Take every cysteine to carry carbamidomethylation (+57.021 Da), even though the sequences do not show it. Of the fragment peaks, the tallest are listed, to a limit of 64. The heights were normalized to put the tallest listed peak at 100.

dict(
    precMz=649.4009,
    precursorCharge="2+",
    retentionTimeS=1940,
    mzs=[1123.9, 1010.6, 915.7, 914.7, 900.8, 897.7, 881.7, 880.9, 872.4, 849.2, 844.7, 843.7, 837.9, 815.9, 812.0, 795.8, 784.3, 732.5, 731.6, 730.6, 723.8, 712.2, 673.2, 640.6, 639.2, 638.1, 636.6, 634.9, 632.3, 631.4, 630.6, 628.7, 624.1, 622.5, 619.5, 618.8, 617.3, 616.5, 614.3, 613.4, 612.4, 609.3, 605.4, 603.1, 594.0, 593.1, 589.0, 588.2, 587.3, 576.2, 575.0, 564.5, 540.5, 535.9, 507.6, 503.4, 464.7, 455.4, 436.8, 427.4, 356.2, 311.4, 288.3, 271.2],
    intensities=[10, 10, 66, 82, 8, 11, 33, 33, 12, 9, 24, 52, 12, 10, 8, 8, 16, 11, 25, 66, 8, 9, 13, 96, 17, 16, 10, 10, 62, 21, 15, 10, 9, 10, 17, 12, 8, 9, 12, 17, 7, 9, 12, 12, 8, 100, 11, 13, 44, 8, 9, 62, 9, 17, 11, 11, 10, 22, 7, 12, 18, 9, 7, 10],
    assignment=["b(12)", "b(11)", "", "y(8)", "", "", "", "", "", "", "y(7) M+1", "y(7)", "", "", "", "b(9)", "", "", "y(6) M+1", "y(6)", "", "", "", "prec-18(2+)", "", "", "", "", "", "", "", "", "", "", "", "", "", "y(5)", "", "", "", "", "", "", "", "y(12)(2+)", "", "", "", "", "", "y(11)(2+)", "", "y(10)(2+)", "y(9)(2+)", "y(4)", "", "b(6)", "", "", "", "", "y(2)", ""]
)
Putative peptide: IGGGVAINLSKLR (0.99)
Chemical formula: C57H104N18O16 | Calculated monoisotopic mass: 1296.7878 Da | Error: -0.4 ppm | Bond coverage: 11 of 12 | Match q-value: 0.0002 | Order taken from the database: S10-K11

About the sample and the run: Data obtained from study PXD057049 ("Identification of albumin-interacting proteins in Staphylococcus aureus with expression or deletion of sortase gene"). Sample organism: Staphylococcus aureus. Sample details: genotype: srtA deletion; treatment: albumin bait; extract: albumin pull-down. Peptides were generated by digestion with trypsin. Peptides were fragmented with CID and the spectra were recorded on LTQ Orbitrap Elite. MS2 resolution: low (0.5 m/z tolerance).